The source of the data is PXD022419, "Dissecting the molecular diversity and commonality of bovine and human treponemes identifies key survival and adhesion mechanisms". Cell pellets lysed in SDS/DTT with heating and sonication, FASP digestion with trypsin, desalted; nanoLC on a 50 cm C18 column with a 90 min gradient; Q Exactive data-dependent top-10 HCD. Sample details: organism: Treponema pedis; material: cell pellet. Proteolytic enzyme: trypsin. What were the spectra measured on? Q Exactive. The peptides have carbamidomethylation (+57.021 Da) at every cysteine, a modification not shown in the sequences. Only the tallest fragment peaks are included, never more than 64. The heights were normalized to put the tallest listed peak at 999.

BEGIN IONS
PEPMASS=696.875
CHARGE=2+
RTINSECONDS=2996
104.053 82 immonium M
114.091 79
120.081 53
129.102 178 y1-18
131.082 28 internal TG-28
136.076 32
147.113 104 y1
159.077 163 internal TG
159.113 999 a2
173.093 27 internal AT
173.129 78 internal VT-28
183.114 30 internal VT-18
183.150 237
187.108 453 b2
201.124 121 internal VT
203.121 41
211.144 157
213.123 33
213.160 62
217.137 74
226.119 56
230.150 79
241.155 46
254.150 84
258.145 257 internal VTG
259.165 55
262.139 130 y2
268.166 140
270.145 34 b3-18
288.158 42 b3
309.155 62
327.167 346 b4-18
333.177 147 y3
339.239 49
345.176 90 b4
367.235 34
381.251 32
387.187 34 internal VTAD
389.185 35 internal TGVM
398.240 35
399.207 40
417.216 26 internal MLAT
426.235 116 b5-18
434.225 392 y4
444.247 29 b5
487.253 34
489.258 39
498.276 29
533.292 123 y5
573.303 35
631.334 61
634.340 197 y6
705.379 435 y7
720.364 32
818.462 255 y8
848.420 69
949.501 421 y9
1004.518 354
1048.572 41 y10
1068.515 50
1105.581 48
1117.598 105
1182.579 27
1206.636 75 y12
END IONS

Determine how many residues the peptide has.
14 residues.

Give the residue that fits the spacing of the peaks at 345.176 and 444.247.
The gap equals 99.071 and corresponds to valine (V), which has a residue mass of 99.068.

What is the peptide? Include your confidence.
SVTGVMLATVTADK
Conf.: secure, 99%

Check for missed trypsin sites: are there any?
None were missed.

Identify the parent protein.
Methyl-accepting chemotaxis protein (TPE_1408, S5ZZV9, Treponema pedis), residues 165 to 178.

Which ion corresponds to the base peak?
The peak at m/z 159.113 is the ion a2, which here means the first 2 residues (SV), charge 1+, minus CO.